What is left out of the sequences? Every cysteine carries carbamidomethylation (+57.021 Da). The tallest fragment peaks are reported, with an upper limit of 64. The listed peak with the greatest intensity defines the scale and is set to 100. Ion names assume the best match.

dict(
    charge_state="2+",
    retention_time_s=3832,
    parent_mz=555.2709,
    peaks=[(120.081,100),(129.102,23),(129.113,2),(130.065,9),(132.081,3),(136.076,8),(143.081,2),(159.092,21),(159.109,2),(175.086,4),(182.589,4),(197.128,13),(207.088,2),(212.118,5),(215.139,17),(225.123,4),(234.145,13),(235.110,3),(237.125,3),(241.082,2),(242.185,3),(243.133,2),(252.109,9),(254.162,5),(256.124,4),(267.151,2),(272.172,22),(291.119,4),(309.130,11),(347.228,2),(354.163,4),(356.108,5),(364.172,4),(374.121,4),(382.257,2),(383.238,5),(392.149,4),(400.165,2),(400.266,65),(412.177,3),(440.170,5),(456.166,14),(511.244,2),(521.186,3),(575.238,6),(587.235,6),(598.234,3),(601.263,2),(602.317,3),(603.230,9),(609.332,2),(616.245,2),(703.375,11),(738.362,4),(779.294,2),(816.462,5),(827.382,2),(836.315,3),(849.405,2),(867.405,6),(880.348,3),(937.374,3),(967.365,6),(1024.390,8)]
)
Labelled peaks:
y2 +KS	234.145
y3 +I	347.228
y6 +EDF	738.362
y7 +E	867.405
b2 +EL	243.133
b5 +EED	616.245
y7-H2O	849.405
b2-H2O	225.123
b3-H2O	354.163
b5-H2O	598.234
a2	215.139
int. EED-H2O	356.108
int. EED	374.121
int. EEDF	521.186
Imm-F	120.081
Top candidate: ELEEDFIKS
Certainty: good
Alternatives: n/a
Elemental formula: C49H76N10O19; Share of listed intensity explained: 33%; From protein: Coactosin-like protein (COTL1, Q14019); Residues: 119-127; Protein's organism: Homo sapiens

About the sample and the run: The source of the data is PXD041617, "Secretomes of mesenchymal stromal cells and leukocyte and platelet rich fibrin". The sample was taken from Homo sapiens. Experimental condition: material: L-PRF conditioned medium; extract: conditioned medium, 3 kDa ultrafiltration. The peptides come from proteins digested with trypsin. MS2 spectra: HCD, acquired on LTQ Orbitrap Elite.